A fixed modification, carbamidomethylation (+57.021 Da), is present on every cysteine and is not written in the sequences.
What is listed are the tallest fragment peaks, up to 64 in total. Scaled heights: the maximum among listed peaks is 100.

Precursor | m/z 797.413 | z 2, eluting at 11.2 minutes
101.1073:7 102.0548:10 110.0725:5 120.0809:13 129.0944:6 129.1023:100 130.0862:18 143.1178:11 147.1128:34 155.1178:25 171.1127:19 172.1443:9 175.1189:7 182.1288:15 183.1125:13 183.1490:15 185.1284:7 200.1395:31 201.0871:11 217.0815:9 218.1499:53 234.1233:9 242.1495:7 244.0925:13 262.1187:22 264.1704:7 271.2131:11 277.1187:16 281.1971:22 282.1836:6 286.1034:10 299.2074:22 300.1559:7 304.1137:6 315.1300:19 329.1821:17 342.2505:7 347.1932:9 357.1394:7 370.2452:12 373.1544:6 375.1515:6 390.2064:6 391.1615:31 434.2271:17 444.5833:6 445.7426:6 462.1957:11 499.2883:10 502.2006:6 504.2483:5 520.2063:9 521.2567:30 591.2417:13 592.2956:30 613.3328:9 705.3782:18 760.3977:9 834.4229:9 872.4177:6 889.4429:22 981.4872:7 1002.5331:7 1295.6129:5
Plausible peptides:
1. KAVAENFEIASSEAK [0.99]
Chemical formula: C69H112N18O25 | Calculated mass: 1592.8046 Da | Backbone bonds with an ion: 13 of 14 | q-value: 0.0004 | Measured neutral mass: 1592.811 Da
Interpreted peaks:
mz,ion
101.1073,a1
102.0548,imm E
120.0809,imm F
129.1023,y1-H2O
130.0862,y1-NH3
143.1178,int(AV-CO)
147.1128,y1
171.1127,int(AV)
172.1443,a2
182.1288,b2-H2O
183.1125,b2-NH3
185.1284,int(IA)
200.1395,b2
201.0871,int(AE)
217.0815,int(SE)
218.1499,y2
234.1233,int(NF-CO)
242.1495,int(AVA)
244.0925,int(EN)
262.1187,int(NF)
271.2131,a3
277.1187,int(FE)
281.1971,b3-H2O
282.1836,b3-NH3
286.1034,int(SSE-H2O)
299.2074,b3
300.1559,int(VAE)
304.1137,int(SSE)
315.1300,int(AEN)
329.1821,y3-H2O
342.2505,a4
347.1932,y3
370.2452,b4
375.1515,int(ASSE)
391.1615,int(ENF)
434.2271,y4
462.1957,int(AENF)
499.2883,b5
504.2483,int(NFEI)
520.2063,int(ENFE)
521.2567,y5
592.2956,y6
613.3328,b6
705.3782,y7
760.3977,b7
834.4229,y8
872.4177,b8-NH3
889.4429,b8
981.4872,y9
1002.5331,b9
1295.6129,y12

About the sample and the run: Organisms in this study: Rattus norvegicus and Clonorchis sinensis. For digestion, trypsin was used. Instrument: LTQ Orbitrap Elite.